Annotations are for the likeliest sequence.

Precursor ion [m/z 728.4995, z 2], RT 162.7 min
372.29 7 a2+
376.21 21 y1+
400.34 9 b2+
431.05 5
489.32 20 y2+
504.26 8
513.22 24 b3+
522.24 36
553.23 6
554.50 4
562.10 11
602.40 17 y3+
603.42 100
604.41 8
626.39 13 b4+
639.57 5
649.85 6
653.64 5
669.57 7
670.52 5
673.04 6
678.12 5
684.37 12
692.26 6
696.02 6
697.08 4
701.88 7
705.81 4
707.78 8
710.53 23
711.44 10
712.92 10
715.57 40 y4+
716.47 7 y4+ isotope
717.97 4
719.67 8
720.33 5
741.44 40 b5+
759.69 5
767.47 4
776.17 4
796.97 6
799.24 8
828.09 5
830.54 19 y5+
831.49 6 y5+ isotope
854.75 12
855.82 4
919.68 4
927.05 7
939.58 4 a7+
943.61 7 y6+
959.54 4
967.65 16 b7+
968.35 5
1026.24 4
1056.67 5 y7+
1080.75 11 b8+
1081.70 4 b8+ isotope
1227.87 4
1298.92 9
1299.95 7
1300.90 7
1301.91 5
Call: (tmt)-GLLIDLLIK(tmt) (0.99)
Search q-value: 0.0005 | Neutral mass: 1454.984 Da | Order not shown by the fragments: G1-L2

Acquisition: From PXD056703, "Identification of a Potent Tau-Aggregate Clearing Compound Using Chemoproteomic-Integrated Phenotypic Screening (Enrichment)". The sample derives from Homo sapiens. Conditions of this sample: strain: SH-SY5Y; material: cell lysate; extract: streptavidin enrichment of probe-labelled proteins. The proteins had been digested by trypsin. Data were collected with CID fragmentation on Orbitrap Fusion Lumos. The fragment scans are low resolution (about ±0.5 m/z).